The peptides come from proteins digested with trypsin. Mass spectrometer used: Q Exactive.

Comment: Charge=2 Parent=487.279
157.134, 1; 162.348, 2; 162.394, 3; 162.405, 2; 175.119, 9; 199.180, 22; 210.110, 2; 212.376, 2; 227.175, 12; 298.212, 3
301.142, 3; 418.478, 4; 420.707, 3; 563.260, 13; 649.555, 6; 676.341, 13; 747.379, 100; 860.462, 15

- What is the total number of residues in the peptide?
  Its length is 8 residues.

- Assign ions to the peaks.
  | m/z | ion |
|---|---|
| 175.119 | y1 +R |
| 563.260 | y4 +C(cam)ID |
| 676.341 | y5 +L |
| 747.379 | y6 +A |
| 860.462 | y7 +L |
| 227.175 | b2 +IL |
| 298.212 | b3 +A |
| 199.180 | a2 |

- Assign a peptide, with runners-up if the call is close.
  ILALC(cam)IDR, 99%

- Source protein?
  Ankyrin-2 isoform X1 (LOC113044307, A0A6P6JJN4, Carassius auratus), residues 2819 to 2826; the same sequence is also encoded elsewhere (other genes: 1).

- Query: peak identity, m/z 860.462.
  The peak at m/z 860.462 comes from y7, that is, the last 7 residues (LALCIDR), charge 1+.